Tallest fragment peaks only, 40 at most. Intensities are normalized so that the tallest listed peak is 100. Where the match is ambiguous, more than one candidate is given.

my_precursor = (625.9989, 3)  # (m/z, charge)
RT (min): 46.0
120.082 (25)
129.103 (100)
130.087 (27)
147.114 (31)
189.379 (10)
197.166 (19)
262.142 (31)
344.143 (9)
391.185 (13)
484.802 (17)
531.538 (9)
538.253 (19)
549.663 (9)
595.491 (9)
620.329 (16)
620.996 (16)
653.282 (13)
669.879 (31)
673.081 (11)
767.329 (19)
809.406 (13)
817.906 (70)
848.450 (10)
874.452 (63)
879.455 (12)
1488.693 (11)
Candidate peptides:
1. KIELRENLLNDFEDK - confident
Mods: none | Elemental formula: C82H134N22O28 | Error: +0.6 ppm | Intensity explained: 75% | Bonds covered: 8 of 14 | From protein: Sin3 histone deacetylase corepressor complex component SDS3 isoform X1 (LOC113508796, A0A7E5X3A2) | Organism: Trichoplusia ni | Observed mass: 1874.975 Da
Ion assignments: 120.082 -> imm F | 129.103 -> y(1)-H2O | 130.087 -> y(1)-NH3 | 147.114 -> y(1) | 262.142 -> y(2) | 391.185 -> y(3) | 538.253 -> y(4) | 620.329 -> p-NH3³⁺ | 653.282 -> y(5) | 669.879 -> b(11)²⁺ | 767.329 -> y(6) | 817.906 -> y(13)²⁺ | 874.452 -> y(14)²⁺

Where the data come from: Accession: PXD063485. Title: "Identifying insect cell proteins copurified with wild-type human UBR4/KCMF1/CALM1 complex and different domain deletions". Sample from Trichoplusia ni. Proteolysis: trypsin. For these measurements the instrument was Orbitrap Exploris 480 and fragmentation was done by HCD.